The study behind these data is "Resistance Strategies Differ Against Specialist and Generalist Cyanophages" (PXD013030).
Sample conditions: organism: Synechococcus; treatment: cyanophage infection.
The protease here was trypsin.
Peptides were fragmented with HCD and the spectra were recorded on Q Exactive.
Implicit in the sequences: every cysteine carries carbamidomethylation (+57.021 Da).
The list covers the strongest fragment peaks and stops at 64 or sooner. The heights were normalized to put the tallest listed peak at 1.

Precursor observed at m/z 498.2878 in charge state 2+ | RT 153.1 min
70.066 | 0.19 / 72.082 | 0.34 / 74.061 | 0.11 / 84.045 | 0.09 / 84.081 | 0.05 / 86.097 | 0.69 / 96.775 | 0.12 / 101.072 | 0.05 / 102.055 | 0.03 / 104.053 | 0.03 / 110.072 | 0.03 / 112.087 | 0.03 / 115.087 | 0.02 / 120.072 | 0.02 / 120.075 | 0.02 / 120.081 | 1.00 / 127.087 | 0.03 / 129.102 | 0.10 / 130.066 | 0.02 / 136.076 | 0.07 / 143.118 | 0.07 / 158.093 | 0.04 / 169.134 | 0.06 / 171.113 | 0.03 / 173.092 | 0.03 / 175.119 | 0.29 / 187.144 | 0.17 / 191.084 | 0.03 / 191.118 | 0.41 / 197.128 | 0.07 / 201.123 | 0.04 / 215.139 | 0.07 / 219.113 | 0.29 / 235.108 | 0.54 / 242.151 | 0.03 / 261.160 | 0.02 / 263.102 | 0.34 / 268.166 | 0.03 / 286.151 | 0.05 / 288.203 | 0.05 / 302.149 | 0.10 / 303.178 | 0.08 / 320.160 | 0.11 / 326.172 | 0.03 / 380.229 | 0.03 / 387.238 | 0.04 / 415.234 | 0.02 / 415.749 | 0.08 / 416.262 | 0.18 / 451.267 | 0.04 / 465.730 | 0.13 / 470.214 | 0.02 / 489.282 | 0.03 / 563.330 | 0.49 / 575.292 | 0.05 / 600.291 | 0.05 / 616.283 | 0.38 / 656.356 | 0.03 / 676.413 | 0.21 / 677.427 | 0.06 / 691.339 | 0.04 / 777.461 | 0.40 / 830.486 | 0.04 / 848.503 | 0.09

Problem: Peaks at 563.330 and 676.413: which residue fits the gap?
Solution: Spacing 113.083 -> leucine or isoleucine (L/I), residue mass 113.084.

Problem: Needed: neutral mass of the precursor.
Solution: The expression (m/z − 1.00728) × 2 evaluates to 994.561 Da.

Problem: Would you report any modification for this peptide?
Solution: Modifications to report: none.

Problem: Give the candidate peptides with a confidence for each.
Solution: FATLFLQR, almost certain

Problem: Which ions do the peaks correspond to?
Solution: 175.119 = y1; 303.178 = y2; 416.262 = y3; 563.330 = y4; 676.413 = y5; 777.461 = y6; 848.503 = y7; 219.113 = b2; 320.160 = b3; 158.093 = y1-NH3; 286.151 = y2-NH3; 380.229 = y6-H2O^2; 830.486 = y7-H2O; 415.749 = y7-H2O^2; 302.149 = b3-H2O; 415.234 = b4-H2O; 191.118 = a2; 489.282 = precursor-H2O^2; 173.092 = int. AT; 187.144 = int. TL-CO; 197.128 = int. TL-H2O; 215.139 = int. TL; 242.151 = int. LQ; 261.160 = int. LF; 74.061 = imm T; 84.045 = imm Q-NH3; 86.097 = imm L/I; 101.072 = imm Q; 112.087 = imm R-NH3; 120.081 = imm F

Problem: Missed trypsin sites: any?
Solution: Zero missed sites.